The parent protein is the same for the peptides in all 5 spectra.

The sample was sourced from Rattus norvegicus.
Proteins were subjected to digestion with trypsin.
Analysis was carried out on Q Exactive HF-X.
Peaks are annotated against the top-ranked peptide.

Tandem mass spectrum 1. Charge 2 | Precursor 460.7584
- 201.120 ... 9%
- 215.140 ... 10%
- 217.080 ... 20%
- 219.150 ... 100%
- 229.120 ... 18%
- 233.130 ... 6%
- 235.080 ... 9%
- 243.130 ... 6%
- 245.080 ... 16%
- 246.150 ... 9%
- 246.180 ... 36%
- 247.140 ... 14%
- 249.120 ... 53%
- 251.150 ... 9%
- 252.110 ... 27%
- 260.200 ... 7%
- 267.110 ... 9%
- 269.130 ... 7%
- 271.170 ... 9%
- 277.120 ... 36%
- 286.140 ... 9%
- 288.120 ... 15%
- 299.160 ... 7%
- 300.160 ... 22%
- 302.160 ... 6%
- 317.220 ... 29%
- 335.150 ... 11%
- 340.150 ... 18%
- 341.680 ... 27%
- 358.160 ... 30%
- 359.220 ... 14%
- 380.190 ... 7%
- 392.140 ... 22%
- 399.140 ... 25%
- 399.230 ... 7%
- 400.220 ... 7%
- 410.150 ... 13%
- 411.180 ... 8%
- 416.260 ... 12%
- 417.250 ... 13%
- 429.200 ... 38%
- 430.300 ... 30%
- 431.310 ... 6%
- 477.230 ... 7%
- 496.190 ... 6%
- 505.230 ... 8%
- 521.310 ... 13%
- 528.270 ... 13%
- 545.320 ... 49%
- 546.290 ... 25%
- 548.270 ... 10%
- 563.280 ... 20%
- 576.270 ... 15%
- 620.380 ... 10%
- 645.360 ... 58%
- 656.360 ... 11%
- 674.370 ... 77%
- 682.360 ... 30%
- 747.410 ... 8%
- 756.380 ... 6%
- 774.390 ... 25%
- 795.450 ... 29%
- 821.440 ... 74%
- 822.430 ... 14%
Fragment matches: {"246.180": "y2 +VK", "317.220": "y3 +A", "430.300": "y4 +L", "545.320": "y5 +D", "674.370": "y6 +E", "821.440": "y7 +F", "247.140": "b2 +VF", "774.390": "b7", "656.360": "y6-18", "756.380": "b7-18", "219.150": "a2", "340.150": "EDL-18 internal", "358.160": "EDL internal", "392.140": "FED internal", "505.230": "FEDL internal"}
Proposed peptide: VFEDLAVK
Conf.: 0.99

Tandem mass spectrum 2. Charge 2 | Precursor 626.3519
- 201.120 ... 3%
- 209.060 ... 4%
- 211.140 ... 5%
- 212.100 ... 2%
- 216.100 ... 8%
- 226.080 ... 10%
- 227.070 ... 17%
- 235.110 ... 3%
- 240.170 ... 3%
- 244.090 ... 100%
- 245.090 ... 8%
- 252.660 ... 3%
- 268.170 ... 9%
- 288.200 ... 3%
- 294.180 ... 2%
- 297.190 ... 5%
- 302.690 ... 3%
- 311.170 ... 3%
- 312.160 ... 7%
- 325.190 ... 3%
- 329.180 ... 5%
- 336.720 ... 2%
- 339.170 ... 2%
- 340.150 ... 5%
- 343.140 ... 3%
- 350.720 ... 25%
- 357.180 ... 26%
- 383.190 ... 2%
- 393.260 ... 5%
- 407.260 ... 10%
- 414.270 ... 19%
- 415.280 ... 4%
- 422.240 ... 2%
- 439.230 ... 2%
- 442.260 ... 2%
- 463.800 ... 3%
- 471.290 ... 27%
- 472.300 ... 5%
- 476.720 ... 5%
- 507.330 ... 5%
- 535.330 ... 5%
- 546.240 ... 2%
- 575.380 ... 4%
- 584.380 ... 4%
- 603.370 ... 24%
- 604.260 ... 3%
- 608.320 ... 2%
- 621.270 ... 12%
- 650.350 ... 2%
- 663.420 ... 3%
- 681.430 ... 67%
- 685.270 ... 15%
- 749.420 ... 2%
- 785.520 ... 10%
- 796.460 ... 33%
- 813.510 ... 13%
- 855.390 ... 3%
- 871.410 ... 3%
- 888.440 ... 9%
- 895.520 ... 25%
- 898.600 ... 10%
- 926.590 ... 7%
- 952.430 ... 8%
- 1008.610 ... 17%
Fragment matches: {"414.270": "y4", "471.290": "y5 +G", "584.380": "y6 +L", "681.430": "y7 +P", "796.460": "y8 +D", "895.520": "y9 +V", "1008.610": "y10 +L", "244.090": "b2 +DQ", "357.180": "b3 +L", "226.080": "b2-18", "227.070": "b2-17", "339.170": "b3-18", "340.150": "b3-17", "216.100": "a2", "329.180": "a3", "325.190": "LGPG internal", "383.190": "DPLG internal", "422.240": "PLGPG internal"}
Proposed peptide: DQLVDPLGPGIK
Conf.: 0.99

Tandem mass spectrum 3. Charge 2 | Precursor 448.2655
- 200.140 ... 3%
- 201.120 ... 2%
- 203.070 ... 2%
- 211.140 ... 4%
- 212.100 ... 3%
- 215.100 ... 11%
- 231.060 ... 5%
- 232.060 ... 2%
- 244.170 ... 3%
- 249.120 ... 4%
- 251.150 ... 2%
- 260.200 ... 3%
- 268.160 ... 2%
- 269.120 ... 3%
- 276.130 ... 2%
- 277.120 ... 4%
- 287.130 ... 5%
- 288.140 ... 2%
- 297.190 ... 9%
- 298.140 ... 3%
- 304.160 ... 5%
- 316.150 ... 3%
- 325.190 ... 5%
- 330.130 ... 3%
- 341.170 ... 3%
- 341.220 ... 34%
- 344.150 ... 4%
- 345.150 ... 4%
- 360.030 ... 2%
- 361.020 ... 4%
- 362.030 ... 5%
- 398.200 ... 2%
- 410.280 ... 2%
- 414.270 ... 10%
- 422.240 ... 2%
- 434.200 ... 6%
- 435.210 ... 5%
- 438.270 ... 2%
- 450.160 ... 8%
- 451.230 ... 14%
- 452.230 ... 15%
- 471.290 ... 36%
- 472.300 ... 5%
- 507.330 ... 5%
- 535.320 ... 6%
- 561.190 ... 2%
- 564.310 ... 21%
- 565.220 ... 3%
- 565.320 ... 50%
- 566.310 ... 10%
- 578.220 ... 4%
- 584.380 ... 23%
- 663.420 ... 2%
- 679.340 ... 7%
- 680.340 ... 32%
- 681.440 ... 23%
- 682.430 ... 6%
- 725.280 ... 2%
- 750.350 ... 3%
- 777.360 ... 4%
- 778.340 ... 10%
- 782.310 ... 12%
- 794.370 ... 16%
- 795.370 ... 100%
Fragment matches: {"260.200": "y2 +IK", "414.270": "y4 +PG", "471.290": "y5 +G", "584.380": "y6 +L", "681.440": "y7 +P", "341.220": "y7^2", "215.100": "b2 +VD", "325.190": "LGPG internal", "422.240": "PLGPG internal"}
Proposed peptide: VDPLGPGIK
Conf.: 0.98

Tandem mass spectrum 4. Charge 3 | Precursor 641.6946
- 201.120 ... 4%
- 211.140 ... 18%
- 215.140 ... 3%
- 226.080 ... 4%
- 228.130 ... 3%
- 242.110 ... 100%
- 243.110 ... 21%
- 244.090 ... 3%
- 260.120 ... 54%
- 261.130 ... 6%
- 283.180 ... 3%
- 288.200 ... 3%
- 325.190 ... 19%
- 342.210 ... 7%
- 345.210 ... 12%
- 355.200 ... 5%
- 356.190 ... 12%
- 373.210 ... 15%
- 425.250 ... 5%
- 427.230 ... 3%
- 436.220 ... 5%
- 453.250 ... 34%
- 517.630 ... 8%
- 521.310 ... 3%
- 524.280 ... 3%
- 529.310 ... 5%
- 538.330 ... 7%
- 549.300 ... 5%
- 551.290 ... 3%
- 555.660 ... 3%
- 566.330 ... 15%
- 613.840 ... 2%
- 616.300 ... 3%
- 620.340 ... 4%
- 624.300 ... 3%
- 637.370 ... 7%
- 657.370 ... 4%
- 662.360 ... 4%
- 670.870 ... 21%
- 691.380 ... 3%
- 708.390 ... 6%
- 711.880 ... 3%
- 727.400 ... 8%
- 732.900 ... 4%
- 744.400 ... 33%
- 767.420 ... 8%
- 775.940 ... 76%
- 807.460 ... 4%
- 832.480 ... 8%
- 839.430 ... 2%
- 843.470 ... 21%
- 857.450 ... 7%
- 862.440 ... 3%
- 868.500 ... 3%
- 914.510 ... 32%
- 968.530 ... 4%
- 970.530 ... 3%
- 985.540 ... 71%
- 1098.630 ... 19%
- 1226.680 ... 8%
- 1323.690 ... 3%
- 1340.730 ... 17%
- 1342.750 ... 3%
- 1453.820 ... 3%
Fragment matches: {"529.310": "y4", "657.370": "y5 +Q", "744.400": "y6 +S", "843.470": "y7 +V", "914.510": "y8 +A", "985.540": "y9 +A", "1098.630": "y10 +I", "1226.680": "y11 +Q", "613.840": "y11^2", "1340.730": "y12 +N", "670.870": "y12^2", "1453.820": "y13 +I", "727.400": "y13^2", "832.480": "y15^2 +LP", "260.120": "b3 +TSA", "373.210": "b4 +L", "775.940": "b15^2", "968.530": "y9-17", "1323.690": "y12-17", "662.360": "y12-17^2", "242.110": "b3-18", "355.200": "b4-18", "767.420": "b15-17^2", "243.110": "NQ internal", "325.190": "PIN internal", "427.230": "NQIA internal", "453.250": "PINQ internal", "566.330": "PINQI internal", "637.370": "PINQIA internal"}
Proposed peptide: TSALPINQIAAVSQRPEK
Conf.: 0.99

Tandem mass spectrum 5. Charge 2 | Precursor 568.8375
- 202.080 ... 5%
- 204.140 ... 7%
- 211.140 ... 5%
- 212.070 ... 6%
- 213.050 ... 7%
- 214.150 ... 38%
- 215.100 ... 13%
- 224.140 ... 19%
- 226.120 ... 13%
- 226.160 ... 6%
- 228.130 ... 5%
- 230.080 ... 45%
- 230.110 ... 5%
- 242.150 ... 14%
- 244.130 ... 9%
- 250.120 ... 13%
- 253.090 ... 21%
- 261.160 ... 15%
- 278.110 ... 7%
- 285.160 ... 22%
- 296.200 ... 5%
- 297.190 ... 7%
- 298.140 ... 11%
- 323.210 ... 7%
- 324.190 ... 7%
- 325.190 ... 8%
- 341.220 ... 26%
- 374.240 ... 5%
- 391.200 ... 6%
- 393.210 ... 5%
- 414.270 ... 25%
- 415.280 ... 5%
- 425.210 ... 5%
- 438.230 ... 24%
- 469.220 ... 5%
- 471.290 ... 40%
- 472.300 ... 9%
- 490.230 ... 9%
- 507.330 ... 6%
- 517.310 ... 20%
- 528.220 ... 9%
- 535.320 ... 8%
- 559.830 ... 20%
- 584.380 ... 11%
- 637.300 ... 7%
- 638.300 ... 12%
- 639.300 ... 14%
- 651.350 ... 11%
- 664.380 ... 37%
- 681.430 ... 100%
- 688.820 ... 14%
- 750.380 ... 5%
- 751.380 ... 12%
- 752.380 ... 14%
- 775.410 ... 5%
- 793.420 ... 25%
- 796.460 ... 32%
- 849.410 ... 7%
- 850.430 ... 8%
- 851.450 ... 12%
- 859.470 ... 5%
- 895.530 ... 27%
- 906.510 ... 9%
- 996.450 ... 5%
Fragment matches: {"414.270": "y4", "471.290": "y5 +G", "584.380": "y6 +L", "681.430": "y7 +P", "796.460": "y8 +D", "895.530": "y9 +V", "242.150": "b2 +QL", "341.220": "b3 +V", "224.140": "b2-18", "323.210": "b3-18", "324.190": "b3-17", "438.230": "b4-18", "859.470": "b9-18", "559.830": "parent-18^2", "325.190": "LGPG internal"}
Proposed peptide: QLVDPLGPGIK
Conf.: 0.99

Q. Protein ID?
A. Trifunctional enzyme subunit alpha, mitochondrial (Hadha, Q64428).

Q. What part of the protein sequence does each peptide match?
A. DQLVDPLGPGIK (219-230), QLVDPLGPGIK (220-230), VDPLGPGIK (222-230), VFEDLAVK (448-455), TSALPINQIAAVSQRPEK (476-493).

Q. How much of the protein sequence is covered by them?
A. 5%, that is 38 of 763 residues.